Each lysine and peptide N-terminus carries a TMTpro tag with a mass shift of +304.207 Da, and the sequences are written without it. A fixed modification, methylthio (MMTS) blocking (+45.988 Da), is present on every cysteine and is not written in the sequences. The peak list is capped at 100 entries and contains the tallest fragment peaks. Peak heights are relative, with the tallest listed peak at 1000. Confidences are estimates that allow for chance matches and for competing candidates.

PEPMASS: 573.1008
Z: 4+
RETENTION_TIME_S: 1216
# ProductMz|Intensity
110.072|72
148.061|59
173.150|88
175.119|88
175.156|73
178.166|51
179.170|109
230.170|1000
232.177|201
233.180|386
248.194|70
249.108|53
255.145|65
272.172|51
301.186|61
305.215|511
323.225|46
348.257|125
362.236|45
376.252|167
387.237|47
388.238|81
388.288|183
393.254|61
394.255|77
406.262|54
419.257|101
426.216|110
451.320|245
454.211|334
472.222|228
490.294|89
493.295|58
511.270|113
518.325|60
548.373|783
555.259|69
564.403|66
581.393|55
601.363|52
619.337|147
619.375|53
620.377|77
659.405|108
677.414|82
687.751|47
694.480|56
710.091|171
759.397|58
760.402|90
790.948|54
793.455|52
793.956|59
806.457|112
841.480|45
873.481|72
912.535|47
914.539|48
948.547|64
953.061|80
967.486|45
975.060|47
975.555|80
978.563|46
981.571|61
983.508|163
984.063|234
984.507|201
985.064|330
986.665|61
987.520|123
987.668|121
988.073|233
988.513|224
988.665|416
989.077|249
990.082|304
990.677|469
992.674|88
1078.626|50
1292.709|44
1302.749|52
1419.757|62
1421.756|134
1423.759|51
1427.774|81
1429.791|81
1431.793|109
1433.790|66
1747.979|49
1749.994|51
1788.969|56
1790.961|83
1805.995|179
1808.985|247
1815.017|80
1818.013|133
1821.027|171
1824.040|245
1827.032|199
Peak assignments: y2 = 548.373, intact tag = 305.215, y1 = 451.320, b1 = 376.252, b3 = 619.337, a1 = 348.257, y4 = 806.457, y3-H2O = 659.405, b2 = 490.294, y3 = 677.414
Match: ANEKKEEPK, fairly high
Modified residues: only the fixed ones; Theoretical neutral mass: 2288.3846 Da; Precursor error: -4.6 ppm; Intensity explained: 18%; Backbone bonds with an ion: 7 of 8; Protein: Small EDRK-rich factor 2 (SERF2, P84101); Position in protein: 51-59; Protein's organism: Homo sapiens; Precursor neutral mass: 2288.374 Da; Order not fixed by the main ion series: none

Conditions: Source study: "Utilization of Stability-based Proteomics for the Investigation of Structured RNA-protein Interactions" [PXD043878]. The material is from Homo sapiens. Sample details: strain: LNCaP; material: nuclear lysate. Protein digestion was performed with trypsin. Setup: Orbitrap Exploris 480, HCD.